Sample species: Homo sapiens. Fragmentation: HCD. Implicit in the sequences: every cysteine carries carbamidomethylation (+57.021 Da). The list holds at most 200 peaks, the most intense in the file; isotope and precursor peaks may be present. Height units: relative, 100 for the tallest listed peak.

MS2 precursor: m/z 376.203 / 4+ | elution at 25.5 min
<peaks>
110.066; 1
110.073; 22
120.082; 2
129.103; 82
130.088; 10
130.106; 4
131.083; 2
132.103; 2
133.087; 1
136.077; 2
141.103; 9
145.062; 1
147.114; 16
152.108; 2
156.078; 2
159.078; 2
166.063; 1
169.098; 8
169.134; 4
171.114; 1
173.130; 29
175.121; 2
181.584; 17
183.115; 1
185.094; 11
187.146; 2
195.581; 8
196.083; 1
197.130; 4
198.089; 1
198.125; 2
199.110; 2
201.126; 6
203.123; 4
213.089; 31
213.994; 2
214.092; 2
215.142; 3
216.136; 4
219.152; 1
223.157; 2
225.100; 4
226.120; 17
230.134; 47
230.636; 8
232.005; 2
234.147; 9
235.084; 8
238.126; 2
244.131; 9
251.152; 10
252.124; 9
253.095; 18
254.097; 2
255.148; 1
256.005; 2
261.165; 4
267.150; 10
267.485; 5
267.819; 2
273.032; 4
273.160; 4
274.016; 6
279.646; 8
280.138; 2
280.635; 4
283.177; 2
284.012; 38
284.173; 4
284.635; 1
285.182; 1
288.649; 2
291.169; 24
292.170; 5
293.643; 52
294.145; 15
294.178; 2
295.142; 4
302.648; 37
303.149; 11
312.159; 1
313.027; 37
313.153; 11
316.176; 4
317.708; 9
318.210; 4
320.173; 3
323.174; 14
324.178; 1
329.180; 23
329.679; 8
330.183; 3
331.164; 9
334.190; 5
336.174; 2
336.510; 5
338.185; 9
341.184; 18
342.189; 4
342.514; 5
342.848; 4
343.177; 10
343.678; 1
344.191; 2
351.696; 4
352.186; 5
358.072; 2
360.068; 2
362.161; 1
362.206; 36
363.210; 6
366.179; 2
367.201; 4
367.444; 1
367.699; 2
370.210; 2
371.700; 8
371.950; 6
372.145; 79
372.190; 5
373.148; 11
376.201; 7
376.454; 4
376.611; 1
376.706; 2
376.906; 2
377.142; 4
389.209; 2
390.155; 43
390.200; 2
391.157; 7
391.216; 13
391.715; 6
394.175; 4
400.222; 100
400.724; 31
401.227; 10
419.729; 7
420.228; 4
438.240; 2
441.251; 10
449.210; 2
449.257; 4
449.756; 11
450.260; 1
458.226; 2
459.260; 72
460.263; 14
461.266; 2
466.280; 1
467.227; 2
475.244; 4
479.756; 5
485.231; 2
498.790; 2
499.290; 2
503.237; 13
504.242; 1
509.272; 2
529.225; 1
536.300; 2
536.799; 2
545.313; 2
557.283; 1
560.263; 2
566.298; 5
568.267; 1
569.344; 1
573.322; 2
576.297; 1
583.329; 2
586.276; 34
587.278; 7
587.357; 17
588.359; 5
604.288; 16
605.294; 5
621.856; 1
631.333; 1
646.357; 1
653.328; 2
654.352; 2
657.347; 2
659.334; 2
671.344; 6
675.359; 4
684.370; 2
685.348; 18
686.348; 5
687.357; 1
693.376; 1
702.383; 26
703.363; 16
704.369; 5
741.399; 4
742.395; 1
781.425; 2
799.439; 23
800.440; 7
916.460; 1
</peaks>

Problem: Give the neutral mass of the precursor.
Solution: 1500.783 Da [(m/z − 1.00728) × 4].

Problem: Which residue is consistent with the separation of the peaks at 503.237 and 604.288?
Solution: Between the peaks lies a gap of 101.051, matching threonine (T), for which the residue mass is 101.048.

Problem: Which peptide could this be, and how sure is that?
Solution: HDHLTVPDKPAGSK (confidence 0.99)

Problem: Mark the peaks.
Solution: 110.073 = imm H, 129.103 = y1-18, 130.088 = y1-17, 130.106 = y1-18 M+1, 141.103 = int(PA-28), 145.062 = int(GS), 147.114 = y1, 169.098 = int(PA), 169.134 = int(VP-28), 173.130 = int(TV-28), 183.115 = int(TV-18), 185.094 = int(PD-28), 187.146 = int(LT-28), 195.581 = b3(2+), 196.083 = b3(2+) M+1, 197.130 = int(VP), 201.126 = int(TV), 213.089 = int(PD), 214.092 = int(PD) M+1, 215.142 = int(LT), 216.136 = y2-18, 223.157 = int(HL-28), 225.100 = a2, 226.120 = int(PAG), 230.134 = y5(2+), 230.636 = y5(2+) M+1, 234.147 = y2, 235.084 = b2-18, 244.131 = int(DK), 251.152 = int(HL), 252.124 = b4(2+), 253.095 = b2, 254.097 = b2 M+1, 267.150 = y8(3+), 267.485 = y8(3+) M+1, 267.819 = y8(3+) M+2, 273.160 = y3-18, 291.169 = y3, 292.170 = y3 M+1, 293.643 = b5-18(2+), 294.145 = b5-18(2+) M+1, 294.178 = y6(2+), 302.648 = b5(2+), 303.149 = b5(2+) M+1, 312.159 = int(VPD), 313.153 = int(PAGS), 341.184 = int(PDK), 342.189 = int(PDK) M+1, 343.177 = b6-18(2+), 343.678 = b6-18(2+) M+1, 351.696 = y7(2+), 352.186 = b6(2+), 362.161 = a3, 362.206 = y4, 363.210 = y4 M+1, 366.179 = int(DHL), 371.700 = p-18(4+), 371.950 = p-17(4+), 372.145 = b3-18, 373.148 = b3-18 M+1, 376.201 = p(4+), 376.454 = p(4+) M+1, 376.706 = p(4+) M+2, 390.155 = b3, 391.157 = b3 M+1, 391.216 = y8-18(2+), 391.715 = y8-18(2+) M+1, 400.222 = y8(2+), 400.724 = y8(2+) M+1, 401.227 = y8(2+) M+2, 438.240 = int(PDKP), 441.251 = y5-18, 449.756 = y9(2+), 450.260 = y9(2+) M+1, 458.226 = b8(2+), 459.260 = y5, 460.263 = y5 M+1, 461.266 = y5 M+2, 467.227 = int(DHLT), 475.244 = a4, 485.231 = b4-18, 503.237 = b4, 504.242 = b4 M+1, 566.298 = int(PDKPAG), 569.344 = y6-18, 576.297 = a5, 586.276 = b5-18, 587.278 = b5-18 M+1, 587.357 = y6, 588.359 = y6 M+1, 604.288 = b5, 605.294 = b5 M+1, 675.359 = a6, 684.370 = y7-18, 685.348 = b6-18, 686.348 = b6-18 M+1, 687.357 = b6-18 M+2, 702.383 = y7, 703.363 = b6, 704.369 = b6 M+1, 781.425 = y8-18, 799.439 = y8, 800.440 = y8 M+1